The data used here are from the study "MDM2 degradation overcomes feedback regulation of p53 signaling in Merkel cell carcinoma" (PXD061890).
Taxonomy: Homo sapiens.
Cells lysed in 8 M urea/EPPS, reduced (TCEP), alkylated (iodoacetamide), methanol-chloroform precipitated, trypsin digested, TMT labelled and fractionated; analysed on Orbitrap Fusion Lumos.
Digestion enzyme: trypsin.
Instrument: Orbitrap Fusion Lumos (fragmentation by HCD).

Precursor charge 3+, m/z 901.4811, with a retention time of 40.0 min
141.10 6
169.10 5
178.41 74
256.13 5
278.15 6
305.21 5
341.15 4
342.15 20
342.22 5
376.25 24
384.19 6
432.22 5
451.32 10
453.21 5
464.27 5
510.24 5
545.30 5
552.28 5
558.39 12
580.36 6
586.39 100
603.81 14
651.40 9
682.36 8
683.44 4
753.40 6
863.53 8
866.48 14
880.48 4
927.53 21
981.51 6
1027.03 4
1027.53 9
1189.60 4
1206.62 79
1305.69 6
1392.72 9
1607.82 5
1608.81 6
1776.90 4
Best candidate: [TMTpro]-APLPPM[Oxidation]PASQSVPQDLAHIQER
ID confidence: 98%
Molecular formula: C112[13C]7H193N31[15N]2O36S; Share of listed intensity explained: 74%; Protein match: Cordon-bleu protein-like 1 (COBLL1, Q53SF7); Residues: 295-316; Organism: Homo sapiens; Measured neutral mass: 2701.421 Da
Annotation: 432.22 (y3); 545.30 (y4); 682.36 (y5); 753.40 (y6); 866.48 (y7); 981.51 (y8); 1206.62 (y10); 603.81 (y10++); 1305.69 (y11); 1392.72 (y12); 1607.82 (y14); 376.25 (b1); 586.39 (b3); 683.44 (b4); 927.53 (b6); 1189.60 (y10-NH3); 863.53 (b6-CH4SO); 558.39 (a3); 141.10 (int(PA-CO)); 169.10 (int(PA)); 256.13 (int(PAS)); 341.15 (int(PQD)); 342.15 (int(PPM[Oxidation])); 384.19 (int(PASQ)); 510.24 (int(PPM[Oxidation]PA)); 552.28 (int(PLPPM[Oxidation])); 305.21 (cleaved tag); 1608.81 (y14 13C)